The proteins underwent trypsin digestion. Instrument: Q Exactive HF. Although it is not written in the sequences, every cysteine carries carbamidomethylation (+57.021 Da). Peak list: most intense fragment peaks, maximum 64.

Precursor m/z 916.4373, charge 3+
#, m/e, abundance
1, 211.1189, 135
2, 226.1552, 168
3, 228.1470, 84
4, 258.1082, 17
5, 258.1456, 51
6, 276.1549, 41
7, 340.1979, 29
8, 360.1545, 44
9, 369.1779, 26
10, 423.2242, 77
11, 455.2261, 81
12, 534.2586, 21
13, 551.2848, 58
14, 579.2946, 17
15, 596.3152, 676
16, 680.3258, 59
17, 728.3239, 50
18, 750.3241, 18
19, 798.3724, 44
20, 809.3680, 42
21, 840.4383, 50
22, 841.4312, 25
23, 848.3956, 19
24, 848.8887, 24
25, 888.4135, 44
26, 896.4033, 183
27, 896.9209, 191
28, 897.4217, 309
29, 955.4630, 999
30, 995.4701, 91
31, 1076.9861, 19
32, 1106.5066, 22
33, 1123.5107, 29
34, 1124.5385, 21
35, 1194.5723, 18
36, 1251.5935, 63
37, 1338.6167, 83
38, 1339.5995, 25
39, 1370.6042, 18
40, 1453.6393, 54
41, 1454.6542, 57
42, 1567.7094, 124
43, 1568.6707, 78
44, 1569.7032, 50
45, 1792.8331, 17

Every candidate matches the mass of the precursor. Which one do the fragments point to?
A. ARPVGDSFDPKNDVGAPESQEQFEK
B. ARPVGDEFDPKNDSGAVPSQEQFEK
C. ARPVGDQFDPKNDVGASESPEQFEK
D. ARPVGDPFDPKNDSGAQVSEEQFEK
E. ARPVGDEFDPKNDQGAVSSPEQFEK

D fits best.

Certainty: 0.99
Matched peaks: 211.12: b2-NH3; 226.16: internal-PK; 228.15: b2; 258.11: internal-EQ; 258.15: y2-H2O; 276.15: y2; 340.20: internal-PKN; 360.15: internal-DPF; 369.18: internal-PVGD; 423.22: y3; 455.23: internal-DPKN; 534.26: y4-NH3; 551.28: y4; 579.29: b6-NH3; 596.32: b6; 680.33: y5; 809.37: y6; 840.44: b8; 848.40: y15^2; 888.41: y16-NH3^2; 896.40: y7; 896.92: y16^2; 897.42: y16^2 M+1; 955.46: b9; 995.47: y8; 1106.51: y9-NH3; 1194.57: y10; 1251.59: y11; 1338.62: y12; 1453.64: y13; 1454.65: y13 M+1; 1792.83: y16